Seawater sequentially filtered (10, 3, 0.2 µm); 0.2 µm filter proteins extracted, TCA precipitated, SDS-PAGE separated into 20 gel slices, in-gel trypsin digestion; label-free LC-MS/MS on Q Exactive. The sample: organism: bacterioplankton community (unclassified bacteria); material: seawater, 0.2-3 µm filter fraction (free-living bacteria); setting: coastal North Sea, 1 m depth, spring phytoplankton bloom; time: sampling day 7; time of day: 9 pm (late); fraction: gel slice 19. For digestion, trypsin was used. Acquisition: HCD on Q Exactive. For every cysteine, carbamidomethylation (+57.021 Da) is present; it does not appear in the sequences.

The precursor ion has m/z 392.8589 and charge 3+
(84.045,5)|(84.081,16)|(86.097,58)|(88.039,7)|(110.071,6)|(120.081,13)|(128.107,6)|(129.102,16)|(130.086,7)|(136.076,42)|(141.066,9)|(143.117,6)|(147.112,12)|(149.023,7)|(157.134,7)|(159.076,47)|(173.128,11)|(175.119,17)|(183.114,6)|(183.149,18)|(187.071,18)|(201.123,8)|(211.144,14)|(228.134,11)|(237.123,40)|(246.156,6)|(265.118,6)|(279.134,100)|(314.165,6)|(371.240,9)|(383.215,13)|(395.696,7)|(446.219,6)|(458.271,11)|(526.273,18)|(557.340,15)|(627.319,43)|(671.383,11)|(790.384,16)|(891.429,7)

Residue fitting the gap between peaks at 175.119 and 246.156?
The step is 71.037; alanine (A) has residue mass 71.037 and matches it.

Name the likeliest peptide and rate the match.
#1 DAVTYTE(me)HAR (90%)

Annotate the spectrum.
{"175.119": "y1", "246.156": "y2", "383.215": "y3", "526.273": "y4", "627.319": "y5", "314.165": "y5++", "790.384": "y6", "395.696": "y6++", "891.429": "y7", "446.219": "y7++", "187.071": "b2", "88.039": "a1", "159.076": "a2", "110.071": "immonium H", "136.076": "immonium Y"}

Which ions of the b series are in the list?
b2.

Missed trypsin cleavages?
Count: 0.

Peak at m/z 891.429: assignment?
You are looking at y7 at m/z 891.429, which corresponds to the last 7 residues (TYTEHAR), charge 1+.